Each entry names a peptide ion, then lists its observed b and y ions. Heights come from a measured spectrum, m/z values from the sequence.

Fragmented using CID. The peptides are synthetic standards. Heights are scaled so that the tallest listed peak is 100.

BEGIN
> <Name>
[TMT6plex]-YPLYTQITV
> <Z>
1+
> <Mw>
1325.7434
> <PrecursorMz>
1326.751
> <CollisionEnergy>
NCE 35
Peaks
1209.672 = 29 [b8]
1108.624 = 95 [b7]
995.540 = 100 [b6]
934.524 = 43 [y8]
867.481 = 48 [b5]
766.434 = 62 [b4]
603.370 = 67 [b3]
490.286 = 10 [b2]
393.234 = 24 [b1]
END

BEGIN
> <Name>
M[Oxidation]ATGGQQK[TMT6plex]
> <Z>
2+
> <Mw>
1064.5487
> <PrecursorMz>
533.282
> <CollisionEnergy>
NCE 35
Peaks
918.521 = 6 [y7]
847.484 = 40 [y6]
746.436 = 89 [y5]
690.288 = 32 [b7]
689.414 = 31 [y4]
632.393 = 25 [y3]
562.229 = 25 [b6]
504.334 = 71 [y2]
459.764 = 9 [y7²⁺]
434.170 = 6 [b5]
424.245 = 68 [y6²⁺]
377.149 = 22 [b4]
376.276 = 100 [y1]
320.127 = 20 [b3]
219.080 = 48 [b2]
END

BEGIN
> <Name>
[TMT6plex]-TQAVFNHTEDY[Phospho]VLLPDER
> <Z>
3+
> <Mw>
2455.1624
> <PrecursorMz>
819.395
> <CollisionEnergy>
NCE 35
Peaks
1429.625 = 5 [y11]
1328.577 = 1 [y10]
1257.642 = 1 [b9]
1199.534 = 11 [y9]
1141.533 = 3 [b17²⁺]
1128.600 = 2 [b8]
1084.507 = 12 [y8]
1077.011 = 14 [b16²⁺]
1027.552 = 7 [b7]
1019.498 = 2 [b15²⁺]
999.454 = 2 [y16²⁺]
970.971 = 54 [b14²⁺]
963.935 = 2 [y15²⁺]
914.401 = 100 [y14²⁺]
890.493 = 17 [b6]
857.887 = 84 [b12²⁺]
841.478 = 7 [y7]
840.867 = 5 [y13²⁺]
808.353 = 28 [b11²⁺]
783.845 = 12 [y12²⁺]
776.450 = 13 [b5]
742.409 = 20 [y6]
715.316 = 7 [y11²⁺]
686.838 = 26 [b10²⁺]
664.792 = 1 [y10²⁺]
629.382 = 38 [b4]
600.271 = 1 [y9²⁺]
564.804 = 6 [b8²⁺]
542.757 = 5 [y8²⁺]
530.314 = 5 [b3]
516.241 = 55 [y4]
514.280 = 8 [b7²⁺]
459.276 = 3 [b2]
419.188 = 1 [y3]
331.218 = 1 [b1]
304.162 = 38 [y2]
END

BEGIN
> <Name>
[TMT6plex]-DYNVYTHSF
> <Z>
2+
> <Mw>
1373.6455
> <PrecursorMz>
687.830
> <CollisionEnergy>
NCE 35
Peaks
1122.542 = 4 [b7]
1030.463 = 3 [y8]
985.483 = 69 [b6]
884.435 = 43 [b5]
753.357 = 1 [y6]
721.372 = 25 [b4]
654.288 = 9 [y5]
622.303 = 8 [b3]
605.291 = 100 [b8²⁺]
561.775 = 69 [b7²⁺]
508.260 = 1 [b2]
491.225 = 10 [y4]
390.177 = 17 [y3]
345.197 = 4 [b1]
253.118 = 2 [y2]
END

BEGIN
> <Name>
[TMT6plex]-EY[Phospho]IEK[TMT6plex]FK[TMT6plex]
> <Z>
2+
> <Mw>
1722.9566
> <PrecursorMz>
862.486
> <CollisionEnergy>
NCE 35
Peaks
1348.695 = 2 [b6]
1201.627 = 2 [b5]
1122.729 = 1 [y5]
1009.645 = 1 [y4]
880.602 = 5 [y3]
844.369 = 100 [b4]
715.327 = 3 [b3]
683.383 = 2 [y6²⁺]
674.851 = 14 [b6²⁺]
602.242 = 2 [b2]
561.868 = 1 [y5²⁺]
523.344 = 3 [y2]
505.326 = 1 [y4²⁺]
376.276 = 4 [y1]
359.213 = 2 [b1]
END

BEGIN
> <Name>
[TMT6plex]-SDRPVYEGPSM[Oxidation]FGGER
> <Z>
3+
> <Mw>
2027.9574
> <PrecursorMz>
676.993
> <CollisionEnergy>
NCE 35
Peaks
1317.664 = 1 [b10]
1245.521 = 2 [y11]
1133.579 = 4 [b8]
1082.457 = 6 [y10]
1076.557 = 9 [b7]
953.415 = 46 [y9]
947.515 = 3 [b6]
927.930 = 60 [b15²⁺]
896.393 = 92 [y8]
863.409 = 17 [b14²⁺]
856.888 = 4 [y15²⁺]
834.898 = 10 [b13²⁺]
806.387 = 18 [b12²⁺]
799.340 = 39 [y7]
784.451 = 5 [b5]
732.853 = 22 [b11²⁺]
721.324 = 5 [y13²⁺]
712.308 = 4 [y6]
659.335 = 34 [b10²⁺]
623.264 = 7 [y11²⁺]
615.819 = 7 [b9²⁺]
588.330 = 11 [b3]
567.293 = 35 [b8²⁺]
565.273 = 18 [y5]
541.732 = 1 [y10²⁺]
538.782 = 100 [b7²⁺]
477.211 = 6 [y9²⁺]
474.261 = 14 [b6²⁺]
448.700 = 6 [y8²⁺]
432.229 = 32 [b2]
418.204 = 11 [y4]
400.174 = 2 [y7²⁺]
392.729 = 7 [b5²⁺]
361.183 = 3 [y3]
356.658 = 2 [y6²⁺]
343.195 = 5 [b4²⁺]
317.202 = 3 [b1]
304.162 = 2 [y2]
294.669 = 17 [b3²⁺]
283.140 = 2 [y5²⁺]
END

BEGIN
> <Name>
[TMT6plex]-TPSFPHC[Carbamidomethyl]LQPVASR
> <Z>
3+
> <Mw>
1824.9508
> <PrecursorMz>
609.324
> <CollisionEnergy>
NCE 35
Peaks
1164.594 = 2 [y10]
1067.542 = 7 [y9]
930.483 = 47 [y8]
896.483 = 12 [b6]
826.427 = 4 [b13²⁺]
782.911 = 3 [b12²⁺]
770.452 = 44 [y7]
759.424 = 7 [b5]
748.377 = 11 [y13²⁺]
747.392 = 5 [b11²⁺]
699.851 = 1 [y12²⁺]
697.858 = 1 [b10²⁺]
662.371 = 67 [b4]
657.368 = 30 [y6]
656.335 = 2 [y11²⁺]
649.332 = 40 [b9²⁺]
585.302 = 14 [b8²⁺]
582.801 = 16 [y10²⁺]
534.274 = 8 [y9²⁺]
529.309 = 100 [y5]
528.760 = 31 [b7²⁺]
515.303 = 22 [b3]
465.745 = 2 [y8²⁺]
448.745 = 45 [b6²⁺]
432.257 = 2 [y4]
333.188 = 3 [y3]
331.218 = 7 [b1]
262.151 = 2 [y2]
END

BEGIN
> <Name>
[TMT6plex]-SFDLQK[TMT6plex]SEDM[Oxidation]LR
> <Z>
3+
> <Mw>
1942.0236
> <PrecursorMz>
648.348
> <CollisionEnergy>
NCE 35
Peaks
884.963 = 11 [b11²⁺]
828.421 = 6 [b10²⁺]
820.440 = 3 [b5]
813.922 = 4 [y11²⁺]
766.340 = 2 [y6]
754.904 = 100 [b9²⁺]
740.387 = 6 [y10²⁺]
697.390 = 18 [b8²⁺]
692.382 = 3 [b4]
682.874 = 40 [y9²⁺]
632.869 = 7 [b7²⁺]
626.332 = 16 [y8²⁺]
589.353 = 9 [b6²⁺]
579.298 = 51 [b3]
562.303 = 2 [y7²⁺]
550.265 = 6 [y4]
464.271 = 2 [b2]
435.238 = 19 [y3]
317.202 = 2 [b1]
END

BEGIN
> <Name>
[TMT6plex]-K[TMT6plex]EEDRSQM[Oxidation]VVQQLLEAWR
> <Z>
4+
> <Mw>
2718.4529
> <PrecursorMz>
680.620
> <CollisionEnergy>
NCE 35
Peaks
1043.563 = 21 [y8]
1023.556 = 12 [b13²⁺]
1002.502 = 4 [y16²⁺]
967.014 = 29 [b12²⁺]
915.505 = 50 [y7]
902.985 = 25 [b11²⁺]
880.467 = 4 [y14²⁺]
849.121 = 17 [b17³⁺]
838.956 = 33 [b10²⁺]
789.422 = 29 [b9²⁺]
787.446 = 50 [y6]
763.416 = 21 [b15³⁺]
758.901 = 8 [y12²⁺]
739.887 = 12 [b8²⁺]
720.401 = 8 [b14³⁺]
716.471 = 4 [b2]
682.707 = 8 [b13³⁺]
674.362 = 33 [y5]
668.670 = 12 [y16³⁺]
666.370 = 79 [b7²⁺]
645.012 = 100 [b12³⁺]
625.656 = 8 [y15³⁺]
621.354 = 4 [y10²⁺]
602.340 = 79 [b6²⁺]
587.428 = 8 [b1]
571.819 = 17 [y9²⁺]
561.278 = 42 [y4]
559.640 = 46 [b10³⁺]
558.824 = 4 [b5²⁺]
526.617 = 29 [b9³⁺]
493.594 = 17 [b8³⁺]
480.774 = 12 [b4²⁺]
444.582 = 8 [b7³⁺]
432.235 = 33 [y3]
423.260 = 4 [b3²⁺]
361.198 = 4 [y2]
358.739 = 4 [b2²⁺]
END

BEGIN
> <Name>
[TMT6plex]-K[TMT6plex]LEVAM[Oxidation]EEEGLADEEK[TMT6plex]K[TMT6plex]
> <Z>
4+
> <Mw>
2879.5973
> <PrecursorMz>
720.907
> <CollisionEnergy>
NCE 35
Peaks
945.500 = 62 [b13²⁺]
941.479 = 12 [y12²⁺]
887.987 = 50 [b12²⁺]
867.962 = 25 [y11²⁺]
852.468 = 25 [b11²⁺]
835.784 = 12 [b16³⁺]
803.440 = 25 [y10²⁺]
795.926 = 12 [b10²⁺]
767.415 = 25 [b9²⁺]
738.919 = 25 [y9²⁺]
702.894 = 38 [b8²⁺]
700.512 = 100 [b2]
684.691 = 25 [y14³⁺]
674.398 = 38 [y8²⁺]
645.887 = 12 [y7²⁺]
638.373 = 25 [b7²⁺]
589.345 = 25 [y6²⁺]
587.428 = 12 [b1]
573.852 = 12 [b6²⁺]
553.827 = 25 [y5²⁺]
500.334 = 38 [b5²⁺]
496.313 = 88 [y4²⁺]
464.815 = 25 [b4²⁺]
431.792 = 12 [y3²⁺]
415.281 = 38 [b3²⁺]
376.276 = 25 [y1]
367.270 = 12 [y2²⁺]
END

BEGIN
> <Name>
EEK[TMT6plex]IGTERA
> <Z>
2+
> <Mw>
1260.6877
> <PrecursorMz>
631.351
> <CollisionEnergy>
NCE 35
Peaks
1016.546 = 15 [b7]
887.504 = 4 [b6]
786.456 = 6 [b5]
729.434 = 14 [b4]
646.352 = 7 [y6]
616.350 = 24 [b3]
586.827 = 100 [b8²⁺]
566.830 = 72 [y8²⁺]
533.268 = 15 [y5]
508.777 = 6 [b7²⁺]
502.309 = 34 [y7²⁺]
476.246 = 5 [y4]
444.255 = 3 [b6²⁺]
375.199 = 3 [y3]
365.221 = 1 [b4²⁺]
246.156 = 11 [y2]
238.627 = 1 [y4²⁺]
END